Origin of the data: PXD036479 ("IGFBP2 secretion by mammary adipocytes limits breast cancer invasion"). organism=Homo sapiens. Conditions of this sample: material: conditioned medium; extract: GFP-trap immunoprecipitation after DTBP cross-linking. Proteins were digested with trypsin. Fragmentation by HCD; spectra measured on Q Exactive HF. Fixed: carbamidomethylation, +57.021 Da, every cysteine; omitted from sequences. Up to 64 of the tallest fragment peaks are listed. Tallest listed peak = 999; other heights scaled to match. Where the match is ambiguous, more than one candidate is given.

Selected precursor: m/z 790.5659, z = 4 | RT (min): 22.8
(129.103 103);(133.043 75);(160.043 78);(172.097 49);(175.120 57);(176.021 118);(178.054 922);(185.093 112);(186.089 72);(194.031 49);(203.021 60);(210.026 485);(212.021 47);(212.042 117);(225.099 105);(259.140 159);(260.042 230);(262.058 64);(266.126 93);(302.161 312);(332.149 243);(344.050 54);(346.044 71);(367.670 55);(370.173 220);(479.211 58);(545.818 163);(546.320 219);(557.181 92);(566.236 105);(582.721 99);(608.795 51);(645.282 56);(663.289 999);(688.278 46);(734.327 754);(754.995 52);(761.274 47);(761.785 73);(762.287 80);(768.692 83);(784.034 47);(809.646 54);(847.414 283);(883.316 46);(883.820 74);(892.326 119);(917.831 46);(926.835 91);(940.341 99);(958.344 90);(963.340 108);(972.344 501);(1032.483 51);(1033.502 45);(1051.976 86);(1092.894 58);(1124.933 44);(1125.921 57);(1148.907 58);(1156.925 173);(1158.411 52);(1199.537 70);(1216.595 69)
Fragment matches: y1 = 175.120; y4 = 479.211; y5 = 566.236; y6 = 663.289; y6^2 = 332.149; y7 = 734.327; y7^2 = 367.670; y8 = 847.414; y10 = 1032.483; y12 = 1216.595; y12^2 = 608.795; b2 = 225.099; b5 = 557.181; b7 = 761.274; b10^2 = 582.721; b12^2 = 688.278; b13^2 = 761.785; b15^2 = 892.326; b16^2 = 972.344; b19^2 = 1092.894; b20^2 = 1156.925; y6-18 = 645.282; y12-17 = 1199.537; b15-18^2 = 883.316; b15-17^2 = 883.820; b16-18^2 = 963.340; int. PS = 185.093; int. GQ = 186.089; int. PSGQ = 370.173; immonium C(cam) = 133.043; b13^2 13C = 762.287
Possible peptides: {"HSCGDGFCSRPNM(+15.99)CTCPSGQIAPSCGSR": "99%"}
Matched intensity: 54%
Bonds covered: 16 of 27
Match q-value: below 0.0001
Protein match: Fibrillin-1 (FBN1, P35555)
Precursor neutral mass: 3158.234 Da